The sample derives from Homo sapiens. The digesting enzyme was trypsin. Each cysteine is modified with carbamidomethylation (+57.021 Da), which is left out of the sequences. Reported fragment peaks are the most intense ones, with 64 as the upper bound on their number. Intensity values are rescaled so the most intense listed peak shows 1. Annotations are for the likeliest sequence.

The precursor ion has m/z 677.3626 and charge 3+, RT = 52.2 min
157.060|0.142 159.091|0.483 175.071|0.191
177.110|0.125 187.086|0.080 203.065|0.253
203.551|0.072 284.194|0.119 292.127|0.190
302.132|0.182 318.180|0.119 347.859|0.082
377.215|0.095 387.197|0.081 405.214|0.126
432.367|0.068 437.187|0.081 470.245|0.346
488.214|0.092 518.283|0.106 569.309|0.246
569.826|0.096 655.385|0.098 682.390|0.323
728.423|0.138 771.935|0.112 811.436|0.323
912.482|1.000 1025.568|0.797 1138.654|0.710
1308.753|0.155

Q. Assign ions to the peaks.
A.
- 912.482: y8
- 1025.568: y9
- 1138.654: y10
- 159.091: immonium W
- 470.245: y4
- 811.436: y7
- 682.390: y6
- 203.065: b2
- 569.309: y5
- 175.071: a2
- 292.127: int. SFG
- 302.132: b3
- 1308.753: y12
- 728.423: y13++
- 405.214: int. SFGI
- 284.194: int. GIL
- 318.180: int. FGI
- 771.935: y14++
- 569.826: y10++
- 488.214: b4

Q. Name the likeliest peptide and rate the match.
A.
1. SDVWSFGILLTEIVTHGR, 99%

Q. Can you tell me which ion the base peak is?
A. m/z 912.482 is assigned as y8, that is, the last 8 residues (TEIVTHGR), charge 1+.